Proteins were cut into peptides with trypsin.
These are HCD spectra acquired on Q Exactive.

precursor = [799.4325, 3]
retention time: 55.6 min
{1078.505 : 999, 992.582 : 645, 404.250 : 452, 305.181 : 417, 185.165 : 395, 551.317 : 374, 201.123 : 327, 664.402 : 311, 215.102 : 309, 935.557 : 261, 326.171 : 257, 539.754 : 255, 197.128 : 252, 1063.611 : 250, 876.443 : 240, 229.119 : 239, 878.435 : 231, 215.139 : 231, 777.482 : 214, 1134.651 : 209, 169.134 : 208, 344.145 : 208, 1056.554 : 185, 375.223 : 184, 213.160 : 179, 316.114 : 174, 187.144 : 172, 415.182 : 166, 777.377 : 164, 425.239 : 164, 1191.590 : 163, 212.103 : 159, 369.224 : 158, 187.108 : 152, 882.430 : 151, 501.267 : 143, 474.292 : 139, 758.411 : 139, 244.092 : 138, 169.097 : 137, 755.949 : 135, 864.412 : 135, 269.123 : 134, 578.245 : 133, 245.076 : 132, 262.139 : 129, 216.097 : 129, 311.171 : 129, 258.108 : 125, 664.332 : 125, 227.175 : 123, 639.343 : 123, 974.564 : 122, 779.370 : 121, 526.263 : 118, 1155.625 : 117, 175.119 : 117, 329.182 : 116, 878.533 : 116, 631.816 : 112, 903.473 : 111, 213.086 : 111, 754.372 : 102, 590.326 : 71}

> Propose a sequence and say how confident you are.
- VDEAYKAVSDIAAAGGTILFVGTK 99%

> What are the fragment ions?
y(3) 305.181, y(4) 404.250, y(5) 551.317, y(6) 664.402, y(7) 777.482, y(8) 878.533, y(9) 935.557, y(10) 992.582, y(11) 1063.611, y(12) 1134.651, b(2) 215.102, b(3) 344.145, b(4) 415.182, b(5) 578.245, b(7) 777.377, b(8) 876.443, b(10) 1078.505, b(10)²⁺ 539.754, b(11) 1191.590, b(12)²⁺ 631.816, y(10)-H2O 974.564, a(2) 187.108, internal-TI-CO 187.144, internal-TI-H2O 197.128, internal-DI-CO 201.123, internal-TI 215.139, internal-GGT 216.097, internal-IL 227.175, internal-DI 229.119, internal-DE 245.076, internal-DEA 316.114, internal-GGTI 329.182
Likely interfering peptide: VIPVNTNLDQFVEQPVEVLDK, 3+, precursor 799.43. Ions: b(2) 213.160, y(2) 262.139, y(3) 375.223, y(4) 474.292, y(9) 1056.554, y(10) 1155.625